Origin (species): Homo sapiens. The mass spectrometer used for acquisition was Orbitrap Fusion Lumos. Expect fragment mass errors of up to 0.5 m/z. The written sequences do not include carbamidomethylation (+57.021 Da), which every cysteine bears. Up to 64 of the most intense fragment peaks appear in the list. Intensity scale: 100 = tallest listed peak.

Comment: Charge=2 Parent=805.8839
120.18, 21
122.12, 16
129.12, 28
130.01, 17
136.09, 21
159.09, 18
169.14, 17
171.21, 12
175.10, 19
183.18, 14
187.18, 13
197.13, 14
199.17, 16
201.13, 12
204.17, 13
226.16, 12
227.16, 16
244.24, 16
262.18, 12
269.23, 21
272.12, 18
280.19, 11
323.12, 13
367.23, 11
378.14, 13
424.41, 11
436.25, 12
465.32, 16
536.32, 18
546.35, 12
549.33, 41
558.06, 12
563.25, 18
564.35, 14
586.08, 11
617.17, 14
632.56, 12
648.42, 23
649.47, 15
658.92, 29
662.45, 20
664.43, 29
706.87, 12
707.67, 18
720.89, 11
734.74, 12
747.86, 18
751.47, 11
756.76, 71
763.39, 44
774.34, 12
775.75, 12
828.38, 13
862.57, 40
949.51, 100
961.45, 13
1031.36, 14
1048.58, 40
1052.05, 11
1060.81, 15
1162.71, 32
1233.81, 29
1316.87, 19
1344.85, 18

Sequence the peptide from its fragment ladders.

The uncharged mass of the precursor at m/z 805.8839 (2+) is 1609.753 Da.

We read the y series from the C-terminus, starting from water plus a proton (19.018):
y1 175.10: +156.08 = R
y3 436.25: +261.15 = a gap that may be C(+57.02) + T, or F + N, or M(+15.99) + N (this step gives no order)
y4 549.33: +113.08 = L/I
y5 664.43: +115.10 = D
y6 763.39: +98.96 = V
y7 862.57: +99.18 = V
y8 949.51: +86.94 = S
y9 1048.58: +99.07 = V
y10 1162.71: +114.13 = N
y11 1233.81: +71.10 = A
Between the last y ion and the whole peptide (MH+): 376.95 = an unassigned stretch

b series, read from the N-terminus, starting from a proton (1.007):
b2 197.13: +196.12 = a gap that may be P + V (this step gives no order)
b 378.14: +181.01 = an unassigned stretch
b 563.25: +185.11 = a gap that may be A + N, or G + K/Q (this step gives no order)
b 662.45: +99.20 = V

Combined: <196.12><181.01>ANVSVVDL<261.15>R. These steps give only the mass of each gap. Each L may be isoleucine.

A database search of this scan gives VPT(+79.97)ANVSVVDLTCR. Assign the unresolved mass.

196.12 Da is VP, whose residues add up to 196.121.
181.01 Da is T(+79.97), whose residues add up to 181.014.
261.15 Da is TC(+57.02), whose residues add up to 261.078.
Calculated mass 1609.754 Da; observed 1609.753 Da.

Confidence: 99%
Fragment ions: 175.10 -> y1+ +R; 436.25 -> y3+ +TC; 549.33 -> y4+ +L; 664.43 -> y5+ +D; 763.39 -> y6+ +V; 862.57 -> y7+ +V; 949.51 -> y8+ +S; 1048.58 -> y9+ +V; 1162.71 -> y10+ +N; 1233.81 -> y11+ +A; 197.13 -> b2+ +VP; 378.14 -> b3+ +T(+79.97); 563.25 -> b5+ +AN; 662.45 -> b6+ +V; 1316.87 -> y12-H3PO4+; 280.19 -> b3-H3PO4+; 465.32 -> b5-H3PO4+; 546.35 -> b5-NH3+; 169.14 -> a2+; 756.76 -> parent-H3PO4++